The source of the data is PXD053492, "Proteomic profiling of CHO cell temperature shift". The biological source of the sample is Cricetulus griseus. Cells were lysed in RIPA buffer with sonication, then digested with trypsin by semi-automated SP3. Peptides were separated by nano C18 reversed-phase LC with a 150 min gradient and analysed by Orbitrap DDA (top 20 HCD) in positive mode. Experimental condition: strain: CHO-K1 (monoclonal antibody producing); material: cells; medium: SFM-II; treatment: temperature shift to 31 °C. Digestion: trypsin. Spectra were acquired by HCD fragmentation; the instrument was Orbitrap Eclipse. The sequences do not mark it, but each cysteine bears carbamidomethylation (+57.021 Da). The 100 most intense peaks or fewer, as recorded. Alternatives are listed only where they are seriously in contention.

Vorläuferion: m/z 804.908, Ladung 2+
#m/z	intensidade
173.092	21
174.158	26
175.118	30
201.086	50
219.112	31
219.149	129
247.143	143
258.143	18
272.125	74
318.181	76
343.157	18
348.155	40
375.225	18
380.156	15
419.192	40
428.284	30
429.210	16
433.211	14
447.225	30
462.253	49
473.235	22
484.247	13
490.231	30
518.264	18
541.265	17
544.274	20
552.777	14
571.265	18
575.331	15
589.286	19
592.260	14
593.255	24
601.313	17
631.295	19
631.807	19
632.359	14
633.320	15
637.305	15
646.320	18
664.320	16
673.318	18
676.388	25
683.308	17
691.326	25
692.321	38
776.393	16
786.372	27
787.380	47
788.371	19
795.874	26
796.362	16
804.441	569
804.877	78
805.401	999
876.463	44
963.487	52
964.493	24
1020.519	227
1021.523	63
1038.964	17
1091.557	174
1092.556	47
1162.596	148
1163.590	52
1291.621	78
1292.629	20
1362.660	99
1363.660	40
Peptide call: VFAEAAGSAETLSVEK
How sure: very strong
Elemental formula: C70H113N17O26
Calculated monoisotopic mass: 1607.8043 Da
Intensity explained: 46%
Cleavages seen: 11 of 15
Measured neutral mass: 1607.801 Da
Stretches of unproven order: V1-F2, A9-E10, V14-K16
Explained peaks:
y3: 375.225
y4: 462.253
y5: 575.331
y6: 676.388
y8: 876.463
y9: 963.487
y10: 1020.519
y11: 1091.557
y12: 1162.596
y13: 1291.621
y14: 1362.660
b2: 247.143
b3: 318.181
b4: 447.225
b5: 518.264
b6: 589.286
b7: 646.320
y2-18: 258.143
y13-18^2+: 637.305
y14-17^2+: 673.318
b4-18: 429.210
b9-18: 786.372
a2: 219.149
int. AE-28: 173.092
int. AE: 201.086
int. FA: 219.112
int. AEA: 272.125
int. FAE: 348.155
int. FAEA: 419.192
y9 isotope: 964.493
y10 isotope: 1021.523
y11 isotope: 1092.556
y12 isotope: 1163.590
y13 isotope: 1292.629
y14 isotope: 1363.660